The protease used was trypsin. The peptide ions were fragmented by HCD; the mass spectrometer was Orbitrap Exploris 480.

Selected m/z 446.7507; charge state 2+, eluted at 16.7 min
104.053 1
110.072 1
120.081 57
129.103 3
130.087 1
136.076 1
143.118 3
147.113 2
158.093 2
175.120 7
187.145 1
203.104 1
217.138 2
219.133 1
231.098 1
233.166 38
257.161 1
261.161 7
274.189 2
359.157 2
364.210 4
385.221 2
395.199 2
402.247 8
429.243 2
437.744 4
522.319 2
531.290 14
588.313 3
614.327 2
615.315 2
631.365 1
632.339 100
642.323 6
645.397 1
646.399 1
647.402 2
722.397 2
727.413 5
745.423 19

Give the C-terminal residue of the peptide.
Arginine [R].

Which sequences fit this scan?
FLTEQVR
Match confidence: 0.99

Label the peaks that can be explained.
175.120 (y1 +R), 274.189 (y2 +V), 402.247 (y3 +Q), 531.290 (y4 +E), 632.339 (y5 +T), 745.423 (y6 +L), 261.161 (b2 +FL), 158.093 (y1-NH3), 257.161 (y2-NH3), 385.221 (y3-NH3), 614.327 (y5-H2O), 615.315 (y5-NH3), 727.413 (y6-H2O), 364.210 (y6-H2O²⁺), 233.166 (a2), 437.744 (precursor-H2O²⁺), 203.104 (int. TE-CO), 231.098 (int. TE), 359.157 (int. TEQ), 120.081 (immonium F)

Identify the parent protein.
DsrE family protein (DVU_2236, Q729W1, Nitratidesulfovibrio vulgaris), residues 20 to 26.

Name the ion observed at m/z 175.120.
Ion: y1. m/z: 175.120. Corresponds to the last residue (R), charge 1+.